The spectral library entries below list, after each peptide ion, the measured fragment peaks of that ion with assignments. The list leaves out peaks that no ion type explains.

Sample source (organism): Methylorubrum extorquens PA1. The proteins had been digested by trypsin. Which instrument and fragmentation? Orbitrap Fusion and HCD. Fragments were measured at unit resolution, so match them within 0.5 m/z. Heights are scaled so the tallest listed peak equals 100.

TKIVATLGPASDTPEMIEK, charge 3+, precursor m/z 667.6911
'129.16','23' (y1-H2O)
'130.17','26' (y1-NH3)
'230.07','22' (b2)
'258.21','21' (y2-H2O)
'343.18','47' (b3)
'373.75','92' (y6++)
'424.28','27' (y7++ or b4-H2O)
'442.37','29' (b4)
'513.57','26' (b5)
'520.35','22' (y4)
'609.34','91' (y11++)
'614.54','39' (b6)
'709.46','30' (b7-H2O)
'728.59','25' (y6-H2O)
'746.60','100' (y6)
'747.53','37' (y6 isotope)
'766.66','38' (b8-H2O)
'784.77','44' (b8)
'847.60','35' (y7)
'1049.60','74' (y9)
'1050.76','19' (y9 isotope)
ID confidence: 0.99